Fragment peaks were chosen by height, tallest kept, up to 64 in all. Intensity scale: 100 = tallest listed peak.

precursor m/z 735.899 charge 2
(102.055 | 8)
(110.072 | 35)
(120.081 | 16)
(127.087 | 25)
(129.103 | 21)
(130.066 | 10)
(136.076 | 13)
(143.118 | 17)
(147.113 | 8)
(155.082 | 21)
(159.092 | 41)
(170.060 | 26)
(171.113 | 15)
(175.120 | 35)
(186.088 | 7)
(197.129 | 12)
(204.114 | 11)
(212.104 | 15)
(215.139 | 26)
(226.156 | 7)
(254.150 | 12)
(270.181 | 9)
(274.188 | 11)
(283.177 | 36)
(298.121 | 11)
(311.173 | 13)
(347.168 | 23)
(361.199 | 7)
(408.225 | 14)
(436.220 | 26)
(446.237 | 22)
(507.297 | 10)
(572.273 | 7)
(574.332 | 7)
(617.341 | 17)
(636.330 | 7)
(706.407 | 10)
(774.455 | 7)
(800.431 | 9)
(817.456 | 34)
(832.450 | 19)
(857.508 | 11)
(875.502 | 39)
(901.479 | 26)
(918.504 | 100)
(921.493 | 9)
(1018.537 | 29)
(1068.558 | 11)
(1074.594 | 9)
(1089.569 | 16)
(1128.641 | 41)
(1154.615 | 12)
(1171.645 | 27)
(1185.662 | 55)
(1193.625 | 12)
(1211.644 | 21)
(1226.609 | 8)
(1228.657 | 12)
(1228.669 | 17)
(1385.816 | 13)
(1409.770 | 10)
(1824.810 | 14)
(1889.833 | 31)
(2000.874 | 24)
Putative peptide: EIGPGVTSLK[Carbamyl]VGDR
Confidence in the match: 90%
Elemental formula: C62H107N19O22 | Calculated monoisotopic mass: 1469.7838 Da | Explained intensity: 37% | Cleavages seen: 9 of 13 | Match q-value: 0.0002
Assignments:
(102.055 | 8) = a1
(110.072 | 35) = ?
(120.081 | 16) = ?
(127.087 | 25) = ?
(129.103 | 21) = ?
(130.066 | 10) = ?
(136.076 | 13) = ?
(143.118 | 17) = ?
(147.113 | 8) = ?
(155.082 | 21) = ?
(159.092 | 41) = ?
(170.060 | 26) = ?
(171.113 | 15) = ?
(175.120 | 35) = y1
(186.088 | 7) = ?
(197.129 | 12) = ?
(204.114 | 11) = ?
(212.104 | 15) = internal-GPG
(215.139 | 26) = a2
(226.156 | 7) = ?
(254.150 | 12) = internal-PGV
(270.181 | 9) = ?
(274.188 | 11) = ?
(283.177 | 36) = ?
(298.121 | 11) = ?
(311.173 | 13) = internal-GPGV
(347.168 | 23) = y3
(361.199 | 7) = ?
(408.225 | 14) = ?
(436.220 | 26) = b5-H2O
(446.237 | 22) = y4
(507.297 | 10) = ?
(572.273 | 7) = ?
(574.332 | 7) = ?
(617.341 | 17) = y5
(636.330 | 7) = ?
(706.407 | 10) = ?
(774.455 | 7) = ?
(800.431 | 9) = y7-NH3
(817.456 | 34) = y7
(832.450 | 19) = ?
(857.508 | 11) = ?
(875.502 | 39) = ?
(901.479 | 26) = y8-NH3
(918.504 | 100) = y8
(921.493 | 9) = ?
(1018.537 | 29) = ?
(1068.558 | 11) = ?
(1074.594 | 9) = y10
(1089.569 | 16) = ?
(1128.641 | 41) = ?
(1154.615 | 12) = y11-NH3
(1171.645 | 27) = y11
(1185.662 | 55) = ?
(1193.625 | 12) = ?
(1211.644 | 21) = y12-NH3
(1226.609 | 8) = ?
(1228.657 | 12) = ?
(1228.669 | 17) = y12
(1385.816 | 13) = ?
(1409.770 | 10) = ?
(1824.810 | 14) = ?
(1889.833 | 31) = ?
(2000.874 | 24) = ?

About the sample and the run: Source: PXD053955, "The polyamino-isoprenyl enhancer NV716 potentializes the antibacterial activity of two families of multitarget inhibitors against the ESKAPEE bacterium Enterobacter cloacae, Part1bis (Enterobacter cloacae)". The sample originates from Enterobacter cloacae. Recorded for this sample: strain: ATCC 23355; material: cell lysate; extract: streptavidin enrichment of click-labelled proteins. Enzymatic digestion was performed using trypsin. Instrument | Q Exactive Plus. Fragment m/z values are singly charged equivalents where a charge could be assigned, and as recorded otherwise.